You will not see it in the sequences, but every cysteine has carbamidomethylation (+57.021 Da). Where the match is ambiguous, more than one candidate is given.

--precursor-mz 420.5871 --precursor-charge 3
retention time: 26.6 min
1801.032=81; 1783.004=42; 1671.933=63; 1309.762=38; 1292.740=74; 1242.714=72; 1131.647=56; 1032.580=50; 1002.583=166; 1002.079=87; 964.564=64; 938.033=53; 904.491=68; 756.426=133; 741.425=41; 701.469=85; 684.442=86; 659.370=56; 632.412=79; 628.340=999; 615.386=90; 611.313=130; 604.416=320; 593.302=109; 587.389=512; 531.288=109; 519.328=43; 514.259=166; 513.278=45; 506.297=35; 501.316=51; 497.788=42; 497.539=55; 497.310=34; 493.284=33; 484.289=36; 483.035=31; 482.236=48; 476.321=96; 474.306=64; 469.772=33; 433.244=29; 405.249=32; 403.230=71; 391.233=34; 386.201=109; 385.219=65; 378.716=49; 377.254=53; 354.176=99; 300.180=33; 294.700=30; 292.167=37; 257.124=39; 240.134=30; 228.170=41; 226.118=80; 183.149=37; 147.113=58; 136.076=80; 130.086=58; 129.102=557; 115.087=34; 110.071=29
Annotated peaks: y1-H2O = 129.102, y1-NH3 = 130.086, imm Y = 136.076, y1 = 147.113, b2 = 228.170, internal PQQ = 354.176, y3-H2O = 385.219, y3-NH3 = 386.201, internal VKY = 391.233, y3 = 403.230, internal KYL = 405.249, internal PQQQ = 482.236, b8-H2O++ = 484.289, b4-H2O = 501.316, y4-H2O = 513.278, y4-NH3 = 514.259, b4 = 519.328, y4 = 531.288, a5 = 604.416, y5-NH3 = 611.313, b5-NH3 = 615.386, y5 = 628.340, b5 = 632.412, y6 = 741.425, y7 = 904.491, y8 = 1032.580, y9 = 1131.647
Assignment: KVKYLPQQQK (confidence 99%)
Theoretical neutral mass: 1258.7398 Da
Precursor error: -0.2 ppm
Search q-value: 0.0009
From protein: Protein mono-ADP-ribosyltransferase PARP4 (PARP4, Q9UKK3)
Position in protein: 14-23
Species: Homo sapiens
Order not fixed by the main ion series: none

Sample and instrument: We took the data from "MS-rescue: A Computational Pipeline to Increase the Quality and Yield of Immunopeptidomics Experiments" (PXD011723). Organism(s): Homo sapiens. Immunopeptidomics of the Jurkat T-cell leukemia line, in which HLA class I peptides were isolated after cell lysis with different detergents at concentrations above or below their critical micelle concentration. The data serve to test a computational pipeline that refines peptide-spectrum assignment using the HLA allele binding specificities of the cell line. The peptides under study were measured in the absence of a protease digestion step. The peptides were measured on Orbitrap Fusion Lumos.